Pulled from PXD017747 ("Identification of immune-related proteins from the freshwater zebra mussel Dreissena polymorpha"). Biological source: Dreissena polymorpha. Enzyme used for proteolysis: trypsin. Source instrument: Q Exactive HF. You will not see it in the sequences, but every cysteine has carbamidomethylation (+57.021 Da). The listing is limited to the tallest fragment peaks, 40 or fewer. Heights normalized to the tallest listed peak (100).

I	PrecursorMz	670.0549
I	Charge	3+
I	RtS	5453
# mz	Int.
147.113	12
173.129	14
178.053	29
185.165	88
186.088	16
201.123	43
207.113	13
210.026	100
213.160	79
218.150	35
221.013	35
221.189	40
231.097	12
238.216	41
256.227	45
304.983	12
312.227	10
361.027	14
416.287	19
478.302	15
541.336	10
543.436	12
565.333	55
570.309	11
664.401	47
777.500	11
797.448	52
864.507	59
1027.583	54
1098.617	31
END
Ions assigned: y1 = 147.113, a2 = 185.165, internal-GQ = 186.088, y2-NH3 = 201.123, b2 = 213.160, y2 = 218.150, b3 = 312.227, y4 = 478.302, b6 = 541.336, y5 = 565.333, y6 = 664.401, b9 = 797.448, y9 = 1027.583, y10 = 1098.617
Candidate: VLVTGAAGQIAYSLVSFIAK [0.99]
PTMs: none
Calculated mass: 2007.1405 Da
Explained intensity: 54%
Backbone bonds with an ion: 11 of 19
Order not fixed by the main ion series: V1-L2, T4-A6, A7-Q9, Y12-L14, F17-I18